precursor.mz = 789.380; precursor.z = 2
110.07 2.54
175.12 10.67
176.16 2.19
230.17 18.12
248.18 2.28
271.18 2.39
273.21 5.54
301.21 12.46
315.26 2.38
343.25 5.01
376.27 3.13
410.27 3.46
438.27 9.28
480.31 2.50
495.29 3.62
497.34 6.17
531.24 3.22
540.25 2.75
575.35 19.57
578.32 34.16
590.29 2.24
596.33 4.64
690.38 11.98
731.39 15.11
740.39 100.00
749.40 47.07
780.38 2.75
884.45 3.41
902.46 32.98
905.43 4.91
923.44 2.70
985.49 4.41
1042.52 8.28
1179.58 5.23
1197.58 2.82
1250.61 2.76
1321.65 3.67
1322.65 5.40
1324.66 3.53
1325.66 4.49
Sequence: (tmt)-AHGT(ph)PDDSSLLR
Probability: 0.99
Mods: a TMT 6/10/11-plex tag on the N-terminus and phosphorylation on T4 | Intensity explained: 72% | Bonds covered: 7 of 11 | Source protein: Myomegalin (Pde4dip, Q80YT7) | Species: Mus musculus | Measured neutral mass: 1576.745 Da | Residues whose order the peaks leave open: P5-D6, S8-L11
Fragment assignments:
110.07 2.54 (Imm-H)
175.12 10.67 (y1)
176.16 2.19 (unknown)
230.17 18.12 (tag ion)
248.18 2.28 (unknown)
271.18 2.39 (y2-NH3)
273.21 5.54 (a1)
301.21 12.46 (b1)
315.26 2.38 (unknown)
343.25 5.01 (unknown)
376.27 3.13 (unknown)
410.27 3.46 (a2)
438.27 9.28 (b2)
480.31 2.50 (unknown)
495.29 3.62 (b3)
497.34 6.17 (unknown)
531.24 3.22 (unknown)
540.25 2.75 (b9-H3PO4(2+))
575.35 19.57 (y5)
578.32 34.16 (b4-H3PO4)
590.29 2.24 (y11-H3PO4(2+))
596.33 4.64 (unknown)
690.38 11.98 (y6)
731.39 15.11 (unknown)
740.39 100.00 (p-H3PO4(2+))
749.40 47.07 (unknown)
780.38 2.75 (p-H2O(2+))
884.45 3.41 (y8-H2O)
902.46 32.98 (y8)
905.43 4.91 (b7-H3PO4)
923.44 2.70 (unknown)
985.49 4.41 (y9-H3PO4)
1042.52 8.28 (y10-H3PO4)
1179.58 5.23 (y11-H3PO4)
1197.58 2.82 (unknown)
1250.61 2.76 (unknown)
1321.65 3.67 (unknown)
1322.65 5.40 (unknown)
1324.66 3.53 (unknown)
1325.66 4.49 (unknown)

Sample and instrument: The sample analysed here came from Mus musculus. Sample details: strain: C57BL/6J; material: quadriceps muscle; extract: TiO2 phosphopeptide enrichment (acetyl-lysine flow-through); sex: female; mixed groups: young, aged, aged + Corylin, pooled reference. The digesting enzyme was trypsin. The data come from Orbitrap Fusion Lumos.